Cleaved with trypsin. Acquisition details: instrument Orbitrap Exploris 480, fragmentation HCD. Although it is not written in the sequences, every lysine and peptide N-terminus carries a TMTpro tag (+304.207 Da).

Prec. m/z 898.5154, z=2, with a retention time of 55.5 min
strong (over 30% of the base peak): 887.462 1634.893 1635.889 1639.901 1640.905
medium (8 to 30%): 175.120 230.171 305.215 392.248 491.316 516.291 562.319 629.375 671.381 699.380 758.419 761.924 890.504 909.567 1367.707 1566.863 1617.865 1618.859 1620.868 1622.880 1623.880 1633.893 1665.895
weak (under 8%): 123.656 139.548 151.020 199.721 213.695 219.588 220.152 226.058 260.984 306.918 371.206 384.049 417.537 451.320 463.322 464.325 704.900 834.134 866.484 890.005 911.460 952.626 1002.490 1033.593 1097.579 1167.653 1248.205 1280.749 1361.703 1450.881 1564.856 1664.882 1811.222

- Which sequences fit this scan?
  GKDEELQNVR, probability 0.99

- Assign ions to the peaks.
  y1: 175.12
y4: 516.29
y5: 629.38
y6: 758.42
y7: 887.46
y8: 1002.49
b3: 909.57
b5: 1167.65
b6: 1280.75
b7^2: 704.90
b8^2: 761.92
y3-NH3: 371.21
p-NH3^2: 890.01
intact tag: 305.22
p-NH3^2 M+1: 890.50

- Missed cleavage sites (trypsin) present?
  Count: 1. Location: after K2.